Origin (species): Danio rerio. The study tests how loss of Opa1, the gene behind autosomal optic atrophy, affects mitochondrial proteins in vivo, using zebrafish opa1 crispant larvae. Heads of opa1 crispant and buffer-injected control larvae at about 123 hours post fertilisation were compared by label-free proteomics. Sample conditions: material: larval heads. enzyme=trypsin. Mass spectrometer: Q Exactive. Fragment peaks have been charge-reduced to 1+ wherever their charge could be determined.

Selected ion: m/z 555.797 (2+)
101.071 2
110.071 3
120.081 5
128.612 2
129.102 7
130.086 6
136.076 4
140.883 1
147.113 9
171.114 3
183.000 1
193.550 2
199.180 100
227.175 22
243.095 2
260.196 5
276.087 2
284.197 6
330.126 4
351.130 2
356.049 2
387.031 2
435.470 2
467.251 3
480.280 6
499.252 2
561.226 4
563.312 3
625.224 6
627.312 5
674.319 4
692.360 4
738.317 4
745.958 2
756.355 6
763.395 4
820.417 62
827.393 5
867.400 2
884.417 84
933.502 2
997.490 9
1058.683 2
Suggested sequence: LLGAEM[Oxidation]GYLK
Match probability: 0.99
Elemental formula: C50H83N11O15S; Matched intensity: 87%; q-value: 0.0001; From protein: Apolipoprotein Bb, tandem duplicate 1 isoform X1 (apobb.1, A0A8M2B7H0); Organism: Danio rerio; Neutral mass: 1109.579 Da
Explained peaks: 199.180 -> a2 | 884.417 -> y8 | 820.417 -> y8-64 | 227.175 -> b2 | 997.490 -> y9 | 147.113 -> y1 | 129.102 -> y1-18 | 130.086 -> y1-17 | 480.280 -> y4 | 756.355 -> y6 | 284.197 -> b3 | 627.312 -> y5 | 260.196 -> y2 | 827.393 -> y7 | 692.360 -> y6-64 | 763.395 -> y7-64 | 136.076 -> Y immonium | 467.251 -> y9-64^2+ | 171.114 -> internal LG | 499.252 -> y9^2+ | 867.400 -> y8-17 | 933.502 -> y9-64